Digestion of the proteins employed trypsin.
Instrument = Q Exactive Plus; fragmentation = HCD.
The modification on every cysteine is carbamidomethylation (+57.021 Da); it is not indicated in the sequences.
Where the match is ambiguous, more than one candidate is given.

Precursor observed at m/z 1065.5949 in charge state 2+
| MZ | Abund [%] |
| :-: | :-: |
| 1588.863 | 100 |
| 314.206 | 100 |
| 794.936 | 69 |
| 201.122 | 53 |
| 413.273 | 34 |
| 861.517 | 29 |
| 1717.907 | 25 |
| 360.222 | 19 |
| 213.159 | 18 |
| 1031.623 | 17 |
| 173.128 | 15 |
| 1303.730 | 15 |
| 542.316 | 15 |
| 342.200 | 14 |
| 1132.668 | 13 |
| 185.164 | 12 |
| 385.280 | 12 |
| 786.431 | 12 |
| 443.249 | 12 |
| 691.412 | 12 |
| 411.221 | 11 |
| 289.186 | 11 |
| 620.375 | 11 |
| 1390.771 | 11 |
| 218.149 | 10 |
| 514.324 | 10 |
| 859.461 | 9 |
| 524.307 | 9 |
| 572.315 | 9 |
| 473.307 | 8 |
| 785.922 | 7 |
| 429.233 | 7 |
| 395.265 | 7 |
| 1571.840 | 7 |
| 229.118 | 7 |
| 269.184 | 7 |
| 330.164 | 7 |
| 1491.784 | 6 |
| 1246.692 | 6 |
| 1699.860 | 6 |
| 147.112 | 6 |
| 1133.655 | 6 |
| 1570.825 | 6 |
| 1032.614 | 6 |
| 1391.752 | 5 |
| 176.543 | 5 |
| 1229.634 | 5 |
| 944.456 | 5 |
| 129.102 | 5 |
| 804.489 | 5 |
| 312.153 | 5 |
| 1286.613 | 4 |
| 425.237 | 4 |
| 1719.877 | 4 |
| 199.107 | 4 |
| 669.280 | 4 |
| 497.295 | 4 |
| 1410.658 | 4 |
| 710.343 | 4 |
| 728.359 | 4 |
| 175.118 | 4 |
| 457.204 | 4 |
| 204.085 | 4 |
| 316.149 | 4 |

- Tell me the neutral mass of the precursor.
  2129.175 Da [(m/z − 1.00728) × 2].

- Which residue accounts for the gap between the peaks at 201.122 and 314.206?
  Delta = 113.084; match: leucine or isoleucine (L/I) (residue mass 113.084).

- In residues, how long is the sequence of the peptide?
  Its length is 22 residues.

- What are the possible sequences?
  SILVEPTSGNTGIGLAFIAAAK [almost certain, 99%]

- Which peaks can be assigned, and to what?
  y17 at 1588.863 | b3 at 314.206 | y17^2+ at 794.936 | b2 at 201.122 | b4 at 413.273 | y9 at 861.517 | y18 at 1717.907 | y4 at 360.222 | LV internal at 213.159 | y11 at 1031.623 | a2 at 173.128 | y14 at 1303.730 | b5 at 542.316 | LVE internal at 342.200 | y12 at 1132.668 | LV-CO internal at 185.164 | a4 at 385.280 | y7 at 691.412 | y3 at 289.186 | y6 at 620.375 | y15 at 1390.771 | y2 at 218.149 | a5 at 514.324 | y18^2+ at 859.461 | b5-H2O at 524.307 | y5 at 473.307 | b4-H2O at 395.265 | y17-NH3 at 1571.840 | VE internal at 229.118 | y1 at 147.112 | y1-H2O at 129.102 | y8 at 804.489 | PT internal at 199.107 | PTSGN internal at 457.204

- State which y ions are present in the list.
  y1, y2, y3, y4, y5, y6, y7, y8, y9, y11, y12, y14, y15, y17 and y18.

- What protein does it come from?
  Cysteine synthase (AXG93_4510s1100, A0A176WGR1), residues 250 to 271.